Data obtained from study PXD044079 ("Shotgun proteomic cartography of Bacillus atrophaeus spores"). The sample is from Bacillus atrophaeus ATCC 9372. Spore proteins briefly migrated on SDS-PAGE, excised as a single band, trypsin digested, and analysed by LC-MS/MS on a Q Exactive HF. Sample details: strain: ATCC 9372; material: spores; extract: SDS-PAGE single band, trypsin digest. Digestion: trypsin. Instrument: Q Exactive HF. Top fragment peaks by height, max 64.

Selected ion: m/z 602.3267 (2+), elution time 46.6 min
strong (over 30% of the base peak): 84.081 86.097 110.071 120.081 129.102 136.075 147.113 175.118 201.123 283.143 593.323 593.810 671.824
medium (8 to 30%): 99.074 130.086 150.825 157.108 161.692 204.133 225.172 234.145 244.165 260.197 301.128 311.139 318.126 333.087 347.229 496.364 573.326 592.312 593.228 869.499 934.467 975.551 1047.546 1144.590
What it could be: {"RILIAGNMC(cam)R": 0.99}
Modifications: carbamidomethylation on C9 | Chemical formula: C49H90N18O13S2 | Explained intensity: 35% | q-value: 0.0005 | Protein: Uncharacterized protein (BATR1942_03655, A0ABM5LV06) | Protein's organism: Bacillus atrophaeus | Order not shown by the fragments: A5-M8
Peaks accounted for: 175.118 [y1], 934.467 [y8], 1047.546 [y9], 496.364 [b4], 869.499 [b8], 157.108 [y1-H2O], 318.126 [y2-NH3], 593.323 [p-H2O^2], 593.810 [p-NH3^2], 86.097 [L/I immonium]